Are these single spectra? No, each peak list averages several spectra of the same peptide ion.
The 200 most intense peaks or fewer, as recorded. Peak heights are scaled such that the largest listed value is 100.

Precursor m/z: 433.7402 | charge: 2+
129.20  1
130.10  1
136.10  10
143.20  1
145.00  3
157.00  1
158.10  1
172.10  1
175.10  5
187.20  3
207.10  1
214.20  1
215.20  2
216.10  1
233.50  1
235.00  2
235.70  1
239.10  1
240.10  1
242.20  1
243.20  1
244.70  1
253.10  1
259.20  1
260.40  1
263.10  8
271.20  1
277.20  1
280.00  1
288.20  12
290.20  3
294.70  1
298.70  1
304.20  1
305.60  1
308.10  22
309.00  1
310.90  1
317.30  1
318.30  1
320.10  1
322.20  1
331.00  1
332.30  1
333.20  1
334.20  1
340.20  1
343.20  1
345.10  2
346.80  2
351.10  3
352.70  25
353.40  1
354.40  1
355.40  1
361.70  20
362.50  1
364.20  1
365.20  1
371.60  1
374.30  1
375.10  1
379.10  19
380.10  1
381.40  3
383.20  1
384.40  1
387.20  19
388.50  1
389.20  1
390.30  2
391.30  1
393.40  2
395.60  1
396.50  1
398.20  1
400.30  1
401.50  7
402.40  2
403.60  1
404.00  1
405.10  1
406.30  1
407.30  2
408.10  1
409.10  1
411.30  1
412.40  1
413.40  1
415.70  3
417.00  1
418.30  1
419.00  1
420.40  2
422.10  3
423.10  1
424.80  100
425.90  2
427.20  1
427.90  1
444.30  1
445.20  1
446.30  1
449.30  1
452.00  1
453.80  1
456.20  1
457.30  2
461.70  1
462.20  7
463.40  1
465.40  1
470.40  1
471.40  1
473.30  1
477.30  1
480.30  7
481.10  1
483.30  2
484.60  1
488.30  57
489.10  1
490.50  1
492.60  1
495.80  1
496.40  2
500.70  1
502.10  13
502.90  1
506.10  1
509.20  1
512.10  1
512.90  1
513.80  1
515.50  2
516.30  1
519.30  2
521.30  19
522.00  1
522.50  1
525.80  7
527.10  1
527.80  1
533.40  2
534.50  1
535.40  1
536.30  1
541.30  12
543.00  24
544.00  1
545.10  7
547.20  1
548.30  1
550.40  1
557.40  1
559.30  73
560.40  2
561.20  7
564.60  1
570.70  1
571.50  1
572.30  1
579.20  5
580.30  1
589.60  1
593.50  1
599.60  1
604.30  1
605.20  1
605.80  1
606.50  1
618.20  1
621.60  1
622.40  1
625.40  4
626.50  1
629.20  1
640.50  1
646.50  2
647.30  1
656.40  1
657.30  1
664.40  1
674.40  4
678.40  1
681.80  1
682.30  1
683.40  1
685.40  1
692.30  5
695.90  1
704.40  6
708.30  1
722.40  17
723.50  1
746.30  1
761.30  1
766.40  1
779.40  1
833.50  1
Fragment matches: 175.10 [y1] | 288.20 [y2] | 387.20 [y3] | 488.30 [y4] | 559.30 [y5] | 722.40 [y6] | 361.70 [y6^2] | 145.00 [b2] | 308.10 [b3] | 379.10 [b4] | 480.30 [b5] | 579.20 [b6] | 692.30 [b7] | 541.30 [y5-H2O] | 704.40 [y6-H2O] | 352.70 [y6-H2O^2] | 290.20 [b3-H2O] | 462.20 [b5-H2O] | 561.20 [b6-H2O] | 674.40 [b7-H2O] | 351.10 [a4] | 424.80 [p-H2O^2] | 136.10 [imm(Y)] | 380.10 [b4 iso1] | 463.40 [b5-H2O iso1] | 481.10 [b5 iso1] | 489.10 [y4 iso1] | 560.40 [y5 iso1] | 580.30 [b6 iso1] | 723.50 [y6 iso1]
Proposed peptides: {"SGYATVIR": 0.99}
Bond coverage: 6 of 7

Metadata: The sample was obtained from Schizosaccharomyces pombe. For these spectra the fragmentation method was CID. Expect fragment mass errors of up to 0.5 m/z.